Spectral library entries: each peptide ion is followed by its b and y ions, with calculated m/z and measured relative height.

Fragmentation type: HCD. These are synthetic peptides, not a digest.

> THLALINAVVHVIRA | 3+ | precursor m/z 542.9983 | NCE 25
239.114 620 b2
298.187 85 y5++
347.722 130 y6++
352.198 257 b3
359.240 100 y3
382.227 37 b7++
397.256 44 y7++
417.745 103 b8++
423.235 100 b4
458.309 130 y4
467.279 106 b9++
489.796 90 y9++
536.319 87 b5
546.338 155 y10++
585.343 87 b11++
595.367 296 y5
602.880 155 y11++
638.398 541 y12++
649.403 52 b6
694.436 215 y6
694.940 999 y13++
763.446 74 b7
793.504 68 y7
834.483 98 b8
864.541 61 y8
933.552 82 b9
978.584 91 y9

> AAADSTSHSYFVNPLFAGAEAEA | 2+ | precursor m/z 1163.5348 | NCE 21
143.081 5 b2
214.119 9 b3
219.098 49 y2
290.135 46 y3
329.146 185 b4
419.177 171 y4
490.214 95 y5
547.236 475 y6
618.273 780 y7
619.278 188 b12++
676.299 127 b13++
724.826 54 b14++
741.316 35 b8
765.341 401 y8
781.368 112 b15++
828.348 43 b9
854.902 196 b16++
878.425 28 y9
890.420 269 b17++
905.426 44 y17++
918.931 223 b18++
954.450 282 b19++
955.950 13 y18++
975.478 888 y10
991.412 242 b10
999.466 32 y19++
1018.971 595 b20++
1054.490 505 b21++
1089.521 536 y11
1092.498 24 y21++
1119.011 582 b22++
1138.480 206 b11
1188.589 59 y12
1237.548 948 b12
1335.658 99 y13
1351.591 999 b13
1448.644 28 b14
1561.728 342 b15
1708.797 426 b16
1779.834 304 b17
1836.855 51 b18
1907.892 83 b19

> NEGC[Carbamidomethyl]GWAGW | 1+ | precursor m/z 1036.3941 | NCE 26
205.097 24 y1
244.093 102 b2
262.119 66 y2
301.114 92 b3
333.156 128 y3
461.145 253 b4
518.166 155 b5
519.235 179 y4
576.257 129 y5
704.246 657 b6
736.287 154 y6
775.283 999 b7
793.309 487 y7
832.304 357 b8
922.351 78 y8

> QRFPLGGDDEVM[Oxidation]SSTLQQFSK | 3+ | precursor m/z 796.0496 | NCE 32
147.113 215 y1
234.145 383 y2
285.167 235 b2
375.711 41 y6++
381.213 454 y3
432.235 218 b3
436.225 51 b8++
493.738 201 b9++
509.272 320 y4
558.259 578 b10++
586.784 76 y10++
607.794 205 b11++
636.319 47 y11++
637.330 423 y5
642.372 447 b5
681.311 105 b12++
699.394 158 b6
750.414 377 y6
756.415 125 b7
851.462 453 y7
871.442 248 b8
938.494 509 y8
986.469 565 b9
1025.526 999 y9
1115.512 997 b10
1172.562 608 y10
1214.580 363 b11
1271.630 58 y11
1361.615 53 b12

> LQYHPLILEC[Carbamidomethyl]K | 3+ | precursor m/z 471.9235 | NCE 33
147.113 332 y1
242.150 326 b2
307.143 653 y2
320.166 19 b5++
376.708 40 b6++
405.213 20 b3
433.250 20 b7++
436.186 189 y3
436.749 227 y7++
505.279 231 y8++
542.272 100 b4
549.270 370 y4
586.810 150 y9++
634.329 28 b10++
650.840 184 y10++
662.354 335 y5
752.409 89 b6
775.438 134 y6
865.493 46 b7
872.491 999 y7
1009.550 53 y8

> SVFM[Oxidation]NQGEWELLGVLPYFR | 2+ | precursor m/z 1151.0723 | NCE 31
175.119 167 y1
187.108 45 b2
322.187 47 y2
334.176 129 b3
481.212 43 b4
582.303 999 y4
695.388 746 y5
723.313 47 b6
794.456 46 y6
851.477 631 y7
964.561 353 y8
1077.646 237 y9
1206.688 189 y10
1392.767 218 y11
1578.832 176 y13

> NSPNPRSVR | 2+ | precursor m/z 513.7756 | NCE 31
175.119 935 y1
202.082 445 b2
307.690 237 y5++
361.219 195 y3
413.238 999 y7++
456.754 318 y8++
614.373 182 y5
753.364 87 b7
825.469 414 y7
852.432 520 b8

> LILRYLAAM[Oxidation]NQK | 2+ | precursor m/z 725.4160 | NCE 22
147.113 265 y1
227.175 135 b2
275.171 138 y2
389.214 249 y3
496.361 161 b4
536.250 278 y4
607.287 433 y5
652.363 545 b11++
678.324 397 y6
772.508 999 b6
843.545 843 b7
914.582 729 b8
1061.618 473 b9

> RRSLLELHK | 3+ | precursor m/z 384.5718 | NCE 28
147.113 273 y1
157.108 26 b2++
200.624 30 b3++
257.166 14 b4++
263.653 2 y4++
284.172 62 y2
313.210 10 b2
313.708 31 b5++
320.195 8 y5++
378.230 999 b6++
397.256 32 y3
434.772 588 b7++
498.303 3 y8++
503.301 671 b8++
526.298 33 y4
626.410 11 b5
639.382 18 y5
752.466 5 y6
755.452 80 b6
839.499 4 y7
868.536 111 b7

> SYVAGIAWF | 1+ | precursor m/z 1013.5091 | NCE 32
166.086 77 y1
251.103 999 b2
350.171 706 b3
352.166 323 y2
421.208 309 b4
478.230 854 b5
591.314 305 b6
662.351 91 b7

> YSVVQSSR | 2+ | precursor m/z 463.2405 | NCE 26
175.119 29 y1
239.124 6 y4++
251.103 357 b2
262.151 32 y2
288.659 41 y5++
338.193 44 y6++
349.183 219 y3
350.171 97 b3
381.709 17 y7++
449.239 34 b4
477.242 690 y4
576.310 999 y5
675.378 781 y6
762.410 600 y7

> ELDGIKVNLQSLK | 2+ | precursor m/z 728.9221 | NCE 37
147.113 999 y1
243.134 293 b2
260.197 432 y2
347.229 670 y3
358.161 108 b3
415.182 396 b4
465.293 257 y8++
475.287 235 y4
528.266 135 b5
588.372 253 y5
607.859 121 y11++
656.361 47 b6
664.401 66 y12++
702.414 619 y6
755.430 188 b7
801.483 823 y7
869.473 169 b8
929.578 867 y8
982.557 112 b9
1042.662 91 y9
1214.710 197 y11